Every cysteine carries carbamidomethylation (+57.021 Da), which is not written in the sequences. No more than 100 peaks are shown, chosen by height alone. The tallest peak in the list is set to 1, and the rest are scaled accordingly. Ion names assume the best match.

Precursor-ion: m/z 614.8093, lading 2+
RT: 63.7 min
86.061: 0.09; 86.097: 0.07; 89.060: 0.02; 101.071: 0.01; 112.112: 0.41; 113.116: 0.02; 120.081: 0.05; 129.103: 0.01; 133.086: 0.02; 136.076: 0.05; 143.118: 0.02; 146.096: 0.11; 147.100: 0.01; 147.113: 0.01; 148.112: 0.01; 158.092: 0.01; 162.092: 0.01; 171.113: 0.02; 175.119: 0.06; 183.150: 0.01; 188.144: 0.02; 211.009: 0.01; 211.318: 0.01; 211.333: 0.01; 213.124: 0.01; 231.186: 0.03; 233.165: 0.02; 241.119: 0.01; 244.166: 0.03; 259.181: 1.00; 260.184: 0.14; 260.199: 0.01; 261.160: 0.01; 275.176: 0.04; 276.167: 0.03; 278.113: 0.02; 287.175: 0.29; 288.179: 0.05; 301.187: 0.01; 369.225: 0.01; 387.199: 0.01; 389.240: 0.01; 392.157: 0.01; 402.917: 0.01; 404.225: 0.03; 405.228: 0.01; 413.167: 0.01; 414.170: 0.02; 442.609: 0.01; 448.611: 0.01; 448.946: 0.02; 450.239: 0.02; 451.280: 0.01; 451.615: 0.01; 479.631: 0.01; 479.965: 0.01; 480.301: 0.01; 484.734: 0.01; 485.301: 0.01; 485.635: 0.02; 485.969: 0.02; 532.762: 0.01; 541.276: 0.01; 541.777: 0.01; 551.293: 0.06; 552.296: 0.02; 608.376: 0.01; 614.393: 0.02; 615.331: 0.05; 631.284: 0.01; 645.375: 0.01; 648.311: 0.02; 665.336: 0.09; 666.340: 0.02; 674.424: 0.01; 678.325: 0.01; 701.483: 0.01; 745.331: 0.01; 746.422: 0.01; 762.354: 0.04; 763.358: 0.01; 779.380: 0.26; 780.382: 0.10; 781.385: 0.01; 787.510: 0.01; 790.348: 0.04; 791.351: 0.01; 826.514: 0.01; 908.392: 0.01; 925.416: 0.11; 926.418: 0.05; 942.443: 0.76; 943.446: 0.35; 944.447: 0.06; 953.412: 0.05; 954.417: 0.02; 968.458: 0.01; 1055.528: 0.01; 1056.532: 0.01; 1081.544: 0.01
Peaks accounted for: nothing assigned
Best hit: no confident match
Measured neutral mass: 1227.604 Da

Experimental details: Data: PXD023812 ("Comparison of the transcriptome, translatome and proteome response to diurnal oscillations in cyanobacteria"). The sample originates from Synechocystis sp. PCC 6803 substr. GT-I. The study asks why oscillating transcription under day-night cycles does not translate into oscillating protein levels in cyanobacteria. Synechocystis sp. PCC 6803 was grown in a turbidostat photobioreactor under an artificial sinusoidal day-night light regime and sampled at five diurnal time points in duplicate. The runs are the shotgun proteomics layer of a transcriptome, translatome and proteome comparison. Experimental condition: strain: PCC 6803 substrain GT-I; material: cells; medium: BG-11; setting: turbidostat photobioreactor, artificial day-night light regime, 7% CO2. Protease for the digest: trypsin. Fragmentation by HCD; spectra measured on Q Exactive HF.